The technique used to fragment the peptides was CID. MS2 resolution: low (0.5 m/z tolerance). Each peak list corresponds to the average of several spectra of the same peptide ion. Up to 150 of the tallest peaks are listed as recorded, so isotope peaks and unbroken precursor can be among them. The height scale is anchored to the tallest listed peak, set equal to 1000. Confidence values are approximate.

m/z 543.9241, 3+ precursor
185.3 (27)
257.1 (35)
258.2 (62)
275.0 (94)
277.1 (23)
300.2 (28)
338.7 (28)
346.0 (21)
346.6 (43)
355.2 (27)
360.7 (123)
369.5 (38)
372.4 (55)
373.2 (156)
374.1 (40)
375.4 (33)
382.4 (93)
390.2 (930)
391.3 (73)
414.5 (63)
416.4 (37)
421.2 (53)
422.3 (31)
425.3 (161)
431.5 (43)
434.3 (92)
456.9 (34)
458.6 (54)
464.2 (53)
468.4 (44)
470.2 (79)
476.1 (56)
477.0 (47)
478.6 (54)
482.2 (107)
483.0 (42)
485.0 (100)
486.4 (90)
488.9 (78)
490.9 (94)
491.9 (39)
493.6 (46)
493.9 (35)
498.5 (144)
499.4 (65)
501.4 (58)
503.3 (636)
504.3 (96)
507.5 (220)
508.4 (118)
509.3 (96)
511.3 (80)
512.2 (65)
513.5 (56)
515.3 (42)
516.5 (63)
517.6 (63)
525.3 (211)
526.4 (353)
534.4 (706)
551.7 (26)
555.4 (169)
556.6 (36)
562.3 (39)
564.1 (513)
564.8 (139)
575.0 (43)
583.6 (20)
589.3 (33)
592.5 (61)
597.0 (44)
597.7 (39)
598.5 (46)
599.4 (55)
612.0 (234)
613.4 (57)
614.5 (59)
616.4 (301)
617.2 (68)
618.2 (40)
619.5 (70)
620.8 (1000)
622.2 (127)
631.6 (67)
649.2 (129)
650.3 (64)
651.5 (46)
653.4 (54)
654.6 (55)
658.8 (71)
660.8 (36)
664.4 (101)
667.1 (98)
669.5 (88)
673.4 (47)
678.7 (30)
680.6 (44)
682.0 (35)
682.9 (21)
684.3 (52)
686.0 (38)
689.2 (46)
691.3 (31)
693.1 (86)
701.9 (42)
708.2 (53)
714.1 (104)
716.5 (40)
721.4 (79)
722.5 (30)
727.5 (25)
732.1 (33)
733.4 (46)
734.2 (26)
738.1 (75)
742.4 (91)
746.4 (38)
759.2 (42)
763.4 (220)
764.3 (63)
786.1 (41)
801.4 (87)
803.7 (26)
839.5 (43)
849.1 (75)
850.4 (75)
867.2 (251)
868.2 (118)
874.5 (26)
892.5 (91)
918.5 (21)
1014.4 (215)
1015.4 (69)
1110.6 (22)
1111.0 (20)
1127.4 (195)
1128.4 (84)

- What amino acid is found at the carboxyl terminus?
  K, that is, lysine.

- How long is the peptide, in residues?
  It has 14 residues.

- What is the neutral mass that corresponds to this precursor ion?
  The neutral mass is 1628.750 Da, from (m/z − 1.00728) × 3.

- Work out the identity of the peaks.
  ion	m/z
y_3 +DQK	390.2
y_4 +L	503.3
y_5 +L	616.4
y_6 +F	763.4
y_6^2	382.4
y_7 +E	892.5
y_8^2 +A	482.2
b_8	867.2
b_8^2	434.3
b_9 +F	1014.4
b_10 +L	1127.4
b_10^2	564.1
b_11^2 +L	620.8
b_13^2 +DQ	742.4
y_3-17	373.2
b_6-18	649.2
b_7-18^2	360.7
b_8-18^2	425.3
b_10-18^2	555.4
b_11-18^2	612.0
b_12-18^2	669.5
y_3-17 13C	374.1
y_3 13C	391.3
y_4 13C	504.3
y_6 13C	764.3
b_8 13C	868.2
b_9 13C	1015.4
b_10 13C	1128.4

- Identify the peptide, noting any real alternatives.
  YC[+57.0215]NAGTAEFLLDQK
Confidence in the match: 0.99